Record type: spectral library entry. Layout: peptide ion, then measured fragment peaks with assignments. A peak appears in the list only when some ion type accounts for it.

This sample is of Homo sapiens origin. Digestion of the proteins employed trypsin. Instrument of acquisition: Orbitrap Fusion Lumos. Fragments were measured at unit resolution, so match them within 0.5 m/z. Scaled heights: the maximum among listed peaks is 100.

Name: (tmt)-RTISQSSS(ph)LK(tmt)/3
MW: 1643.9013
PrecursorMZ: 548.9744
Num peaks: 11
376.36 31 y1+
408.42 20 b5++
452.01 33 b6++
489.55 46 y2+
495.47 43 b7++
529.73 71 b8-H3PO4++
530.99 100 y8-H3PO4++
558.40 48 y3-H3PO4+
586.41 17 b9-H3PO4++
645.54 10 y4-H3PO4+
732.50 7 y5-H3PO4+
Posterior probability: 0.85
Alternative assignments: (tmt)-RTISQSS(ph)SLK(tmt) (confidence 0.10); (tmt)-RTISQS(ph)SSLK(tmt) (confidence 0.05)

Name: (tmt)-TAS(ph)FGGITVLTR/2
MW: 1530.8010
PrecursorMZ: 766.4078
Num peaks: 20
259.17 7 y2-NH3+
303.31 7 a1+
331.33 17 b1+
389.19 15 y3+
402.26 19 b2+
471.23 59 b3-H3PO4+
589.30 15 y5+
618.35 16 b4-H3PO4+
732.38 43 b6-H3PO4+
757.48 100 p-H2O++
816.61 31 y8+
845.53 11 b7-H3PO4+
963.51 44 y9+
1032.60 34 y10-H3PO4+
1033.77 6 y10-H3PO4+ isotope
1045.58 16 b9-H3PO4+
1103.79 33 y11-H3PO4+
1125.60 13 b9-H2O+
1143.65 5 b9+
1256.84 8 b10+
Posterior probability: 0.99